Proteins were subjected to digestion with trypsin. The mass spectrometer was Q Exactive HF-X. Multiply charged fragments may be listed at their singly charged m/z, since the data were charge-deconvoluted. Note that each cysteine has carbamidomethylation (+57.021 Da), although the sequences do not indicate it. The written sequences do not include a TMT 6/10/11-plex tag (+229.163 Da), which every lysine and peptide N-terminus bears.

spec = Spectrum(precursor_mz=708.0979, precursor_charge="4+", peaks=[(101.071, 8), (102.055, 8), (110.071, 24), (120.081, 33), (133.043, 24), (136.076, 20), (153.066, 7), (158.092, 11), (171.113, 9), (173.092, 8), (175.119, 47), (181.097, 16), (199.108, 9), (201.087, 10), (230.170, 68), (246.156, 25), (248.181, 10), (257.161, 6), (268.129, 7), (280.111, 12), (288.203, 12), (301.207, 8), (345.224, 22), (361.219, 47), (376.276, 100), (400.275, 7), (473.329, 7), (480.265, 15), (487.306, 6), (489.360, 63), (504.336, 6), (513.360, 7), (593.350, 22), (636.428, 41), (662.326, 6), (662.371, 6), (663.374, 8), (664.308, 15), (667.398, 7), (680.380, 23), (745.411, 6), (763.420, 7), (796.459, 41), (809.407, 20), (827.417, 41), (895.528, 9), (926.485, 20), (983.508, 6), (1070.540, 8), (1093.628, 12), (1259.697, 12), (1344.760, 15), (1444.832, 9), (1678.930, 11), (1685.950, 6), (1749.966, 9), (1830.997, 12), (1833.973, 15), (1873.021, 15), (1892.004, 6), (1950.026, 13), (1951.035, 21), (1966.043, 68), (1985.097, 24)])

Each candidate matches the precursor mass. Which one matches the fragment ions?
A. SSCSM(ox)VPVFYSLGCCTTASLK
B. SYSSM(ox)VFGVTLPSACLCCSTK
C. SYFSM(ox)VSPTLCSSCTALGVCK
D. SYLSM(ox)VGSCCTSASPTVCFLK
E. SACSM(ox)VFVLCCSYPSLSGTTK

D, i.e. SYLSM(ox)VGSCCTSASPTVCFLK. The counts of b and y ions that match are 2 for A, 2 for B, 2 for C, 13 for D and 1 for E.

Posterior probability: 0.99
Fragment matches: 376.276 (y1), 489.360 (y2), 636.428 (y3), 796.459 (y4), 895.528 (y5), 1093.628 (y7), 480.265 (b2), 593.350 (b3), 680.380 (b4), 827.417 (b5), 926.485 (b6), 983.508 (b7), 1070.540 (b8), 662.371 (b4-H2O), 763.420 (b5-CH4SO), 809.407 (b5-H2O), 171.113 (internal-PT-CO), 181.097 (internal-PT-H2O), 199.108 (internal-PT), 120.081 (imm(F)), 133.043 (imm(C(cam))), 136.076 (imm(Y)), 230.170 (whole tag)